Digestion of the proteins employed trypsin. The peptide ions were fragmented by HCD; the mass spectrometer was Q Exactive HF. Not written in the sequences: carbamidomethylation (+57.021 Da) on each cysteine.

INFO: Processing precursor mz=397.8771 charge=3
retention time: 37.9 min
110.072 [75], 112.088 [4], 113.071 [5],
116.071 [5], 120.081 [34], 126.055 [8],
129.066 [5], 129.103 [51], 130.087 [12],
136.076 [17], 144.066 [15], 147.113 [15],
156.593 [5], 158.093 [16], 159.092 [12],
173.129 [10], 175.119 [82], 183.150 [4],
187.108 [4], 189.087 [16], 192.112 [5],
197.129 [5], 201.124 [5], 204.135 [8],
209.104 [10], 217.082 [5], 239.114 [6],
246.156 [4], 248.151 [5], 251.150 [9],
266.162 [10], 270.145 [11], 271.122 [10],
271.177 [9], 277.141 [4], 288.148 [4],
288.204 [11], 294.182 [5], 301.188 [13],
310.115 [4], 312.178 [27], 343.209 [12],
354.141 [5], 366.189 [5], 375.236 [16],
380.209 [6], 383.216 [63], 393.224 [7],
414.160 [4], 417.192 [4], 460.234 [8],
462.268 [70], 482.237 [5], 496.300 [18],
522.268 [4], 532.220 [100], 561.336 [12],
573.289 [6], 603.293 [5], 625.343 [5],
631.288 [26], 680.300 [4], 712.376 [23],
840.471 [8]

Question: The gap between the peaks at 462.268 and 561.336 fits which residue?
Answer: They sit 99.068 apart, and that matches valine (V) (residue mass 99.068).

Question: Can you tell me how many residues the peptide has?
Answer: 10 residues long.

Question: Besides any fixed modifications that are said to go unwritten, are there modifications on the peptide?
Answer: Nope.

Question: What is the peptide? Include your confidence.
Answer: MREDVVSSIR 0.99

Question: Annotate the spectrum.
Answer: {"175.119": "y1", "288.204": "y2", "375.236": "y3", "462.268": "y4", "561.336": "y5", "288.148": "b2", "417.192": "b3", "532.220": "b4", "631.288": "b5", "158.093": "y1-NH3", "271.177": "y2-NH3", "271.122": "b2-NH3", "603.293": "a5", "112.088": "immonium R-NH3"}
Likely also present: DTHKSEIAHR [z=3] - b2 217.082, y2 312.178, b3 354.141, y3 383.216, b4 482.237, y4 496.300, y5 625.343, y6 712.376, y7 840.471